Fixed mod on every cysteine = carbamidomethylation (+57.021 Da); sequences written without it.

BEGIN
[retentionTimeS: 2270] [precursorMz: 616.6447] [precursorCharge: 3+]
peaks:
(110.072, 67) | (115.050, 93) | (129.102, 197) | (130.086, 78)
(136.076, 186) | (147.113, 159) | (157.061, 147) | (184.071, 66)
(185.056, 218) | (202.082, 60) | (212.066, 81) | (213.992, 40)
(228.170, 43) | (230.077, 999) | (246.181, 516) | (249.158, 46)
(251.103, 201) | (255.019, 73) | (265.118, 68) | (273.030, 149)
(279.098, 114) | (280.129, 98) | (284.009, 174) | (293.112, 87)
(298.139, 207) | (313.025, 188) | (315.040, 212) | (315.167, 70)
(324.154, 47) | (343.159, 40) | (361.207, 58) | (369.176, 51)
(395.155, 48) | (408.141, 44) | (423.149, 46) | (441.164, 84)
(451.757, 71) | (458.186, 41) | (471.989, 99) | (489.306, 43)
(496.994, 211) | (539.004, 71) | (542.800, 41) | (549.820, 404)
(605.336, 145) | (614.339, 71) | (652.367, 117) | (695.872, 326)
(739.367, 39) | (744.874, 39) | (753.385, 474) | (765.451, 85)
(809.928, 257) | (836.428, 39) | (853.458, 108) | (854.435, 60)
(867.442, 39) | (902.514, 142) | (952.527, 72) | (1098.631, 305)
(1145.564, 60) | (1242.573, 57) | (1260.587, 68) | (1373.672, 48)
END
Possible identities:
1. NN(deam)IDYEPVHLYKDVK, probability 95%
Mass error: +1.2 ppm; Matched intensity: 66%; Backbone bonds with an ion: 13 of 14; Species: Homo sapiens; Residues the ladder does not order: P7-V8
Peak identities: 230.077 -> b2 | 246.181 -> y2 | 753.385 -> y12++ | 549.820 -> y9++ | 695.872 -> y11++ | 1098.631 -> y9 | 809.928 -> y13++ | 251.103 -> int DY-CO | 129.102 -> y1-H2O | 136.076 -> imm(Y) | 147.113 -> y1 | 605.336 -> y10-H2O++ | 902.514 -> y7 | 652.367 -> y5 | 279.098 -> int DY | 293.112 -> int YE | 765.451 -> y6 | 441.164 -> b4-NH3 | 212.066 -> b2-H2O | 130.086 -> y1-NH3 | 614.339 -> y10++ | 451.757 -> y7++ | 315.167 -> a3 | 265.118 -> int YE-CO | 110.072 -> imm(H) | 202.082 -> a2 | 361.207 -> y3 | 408.141 -> int DYE | 489.306 -> y4 | 228.170 -> y2-H2O | 458.186 -> b4 | 343.159 -> b3 | 867.442 -> y14++ | 744.874 -> y12-NH3++

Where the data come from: Sample from Homo sapiens. The peptides come from proteins digested with trypsin. Tandem mass spectra were obtained by HCD.